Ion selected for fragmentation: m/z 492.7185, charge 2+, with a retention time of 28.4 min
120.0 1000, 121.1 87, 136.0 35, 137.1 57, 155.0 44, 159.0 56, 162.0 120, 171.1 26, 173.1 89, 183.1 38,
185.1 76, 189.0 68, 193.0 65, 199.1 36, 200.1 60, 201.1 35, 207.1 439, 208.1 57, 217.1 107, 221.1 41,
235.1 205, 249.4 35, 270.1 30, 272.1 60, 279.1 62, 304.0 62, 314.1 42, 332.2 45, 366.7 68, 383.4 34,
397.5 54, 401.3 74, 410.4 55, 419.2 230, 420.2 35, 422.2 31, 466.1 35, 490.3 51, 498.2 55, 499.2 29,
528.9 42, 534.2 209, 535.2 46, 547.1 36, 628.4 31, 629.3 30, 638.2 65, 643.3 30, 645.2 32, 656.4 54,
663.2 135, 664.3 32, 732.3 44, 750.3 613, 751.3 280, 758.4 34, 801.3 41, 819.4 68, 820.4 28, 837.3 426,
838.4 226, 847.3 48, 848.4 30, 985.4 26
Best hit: FSSEDSFR(+10.01)
Certainty: 0.99
Modifications: a heavy SILAC label on R8
Theoretical neutral mass: 983.4224 Da
Mass error: +0.1 ppm
Intensity explained: 52%
Cleavages seen: 7 of 7
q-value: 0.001
Order not shown by the fragments: none
Annotation:
- y1, 185.1
- a2, 207.1
- b2-H2O, 217.1
- b2, 235.1
- b3-H2O, 304.0
- y2-H2O, 314.1
- y2, 332.2
- y3, 419.2
- y3 isotope, 420.2
- y4, 534.2
- y4 isotope, 535.2
- y5-H2O, 645.2
- y5, 663.2
- y5 isotope, 664.3
- y6-H2O, 732.3
- y6, 750.3
- y6 isotope, 751.3
- y7-H2O, 819.4
- y7, 837.3
- y7 isotope, 838.4

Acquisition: Sample origin: Saccharomyces cerevisiae. The sample: material: chromatin fraction. Proteins were subjected to digestion with trypsin. MS instrument: Orbitrap Fusion | fragmentation: HCD. Fragment m/z values are accurate only to about 0.5.